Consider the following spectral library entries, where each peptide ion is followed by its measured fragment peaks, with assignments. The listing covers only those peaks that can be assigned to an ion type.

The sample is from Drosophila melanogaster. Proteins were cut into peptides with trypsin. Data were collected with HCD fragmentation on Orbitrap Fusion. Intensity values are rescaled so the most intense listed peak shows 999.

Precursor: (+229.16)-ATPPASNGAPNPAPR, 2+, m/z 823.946
(1245.631, 999) y13
(301.207, 807) b1
(402.254, 744) b2
(230.170, 701) intact tag
(1148.579, 463) y12
(374.259, 396) a2
(273.212, 381) a1
(255.145, 300) y2-17
(651.356, 293) y6
(623.320, 251) y13(2+)
(440.261, 247) y4
(1346.679, 189) y14
(980.490, 186) y10
(996.530, 186) b9
(212.103, 168) internal PN
(1051.527, 152) y11
(779.415, 132) y8
(272.171, 131) y2
(1228.609, 129) y13-17
(380.192, 116) internal APNP
(423.234, 106) y4-17
(537.277, 102) y5-17
(893.458, 94) y9
(384.244, 92) b2-18
(667.397, 82) b5
(815.439, 76) precursor-18(2+) iso1
(722.394, 75) y7
(634.330, 75) y6-17
(925.493, 74) b8
(968.535, 74) a9
(175.119, 73) y1
(814.938, 59) precursor-18(2+)
(1227.622, 59) y13-18
(1207.626, 57) b11
(876.430, 56) y9-17
(574.793, 55) y12(2+)
(754.428, 55) b6
(266.149, 52) internal PPA
(169.097, 51) internal PA
(141.102, 42) internal PA-28
(309.155, 41) internal PNP
Confidence: 99%

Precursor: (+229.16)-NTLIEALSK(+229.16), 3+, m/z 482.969
(463.307, 999) y2
(558.344, 844) b3
(445.260, 545) b2
(800.471, 458) b5
(671.428, 434) b4
(376.275, 300) y1
(576.391, 276) y3
(647.428, 166) y4
(871.508, 155) b6
(230.170, 153) intact tag
(530.349, 116) a3
(776.471, 91) y5
(344.213, 91) b1
(417.265, 75) a2
(540.334, 55) b3-18
(772.476, 54) a5
(243.134, 52) internal IE
(157.133, 48) internal AL-28
(643.433, 46) a4
(427.250, 44) b2-18
(758.460, 44) y5-18
(173.092, 30) internal EA-28
(445.296, 27) y2-18
(843.513, 21) a6
(201.087, 20) internal EA
(629.418, 18) y4-18
(215.139, 17) internal TL
(183.076, 12) internal EA-18
(201.123, 11) internal LS
(173.128, 11) internal LS-28
(316.218, 11) a1
(185.128, 11) internal AL
(314.171, 10) internal IEA
Confidence: 99%